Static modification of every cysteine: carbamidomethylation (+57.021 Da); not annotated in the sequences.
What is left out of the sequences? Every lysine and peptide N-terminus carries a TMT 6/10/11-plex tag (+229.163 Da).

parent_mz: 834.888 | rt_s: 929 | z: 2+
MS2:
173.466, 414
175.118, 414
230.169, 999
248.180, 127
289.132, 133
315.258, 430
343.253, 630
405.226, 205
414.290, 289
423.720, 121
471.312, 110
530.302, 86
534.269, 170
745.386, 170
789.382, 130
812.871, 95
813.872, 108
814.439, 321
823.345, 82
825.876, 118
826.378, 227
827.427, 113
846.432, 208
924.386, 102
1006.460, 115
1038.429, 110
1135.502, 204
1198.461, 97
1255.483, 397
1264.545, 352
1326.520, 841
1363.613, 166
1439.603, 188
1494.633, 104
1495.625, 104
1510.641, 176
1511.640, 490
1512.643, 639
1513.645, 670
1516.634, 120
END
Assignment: IAGCNTCEEVMR, 99%
Mods: only the fixed ones | Molecular formula: C63[13C]4H114N19[15N]O23S3 | Calculated mass: 1667.7632 Da | Explained intensity: 62% | Cleavages seen: 11 of 11 | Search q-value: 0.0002 | Protein: mitogen-activated protein kinase (CTHT_0022860, G0S4H6) | Protein positions: 268-279 | Organism: Chaetomium thermophilum | Order taken from the database: none
Labelled peaks: y1 = 175.118, cleaved tag = 230.169, y2-NH3 = 289.132, a1 = 315.258, b1 = 343.253, y3 = 405.226, b2 = 414.290, b3 = 471.312, y4 = 534.269, b5 = 745.386, y6 = 823.345, precursor-H2O++ = 825.876, precursor-NH3++ = 826.378, b6 = 846.432, y7 = 924.386, b7 = 1006.460, y8 = 1038.429, b8 = 1135.502, y9 = 1198.461, y10 = 1255.483, b9 = 1264.545, y11 = 1326.520, b10 = 1363.613

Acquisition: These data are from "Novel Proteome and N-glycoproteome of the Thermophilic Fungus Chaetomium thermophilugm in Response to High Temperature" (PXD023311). The biological source of the sample is Thermochaetoides thermophila. The sample: strain: CGMCC 3.17990; material: mycelium; medium: CCM medium; time: 3 days growth; temperature: 30, 50 and 55 °C mixed in one TMT set; fraction: 9. Digested with trypsin. Peptides were fragmented with HCD and the spectra were recorded on Q Exactive Plus.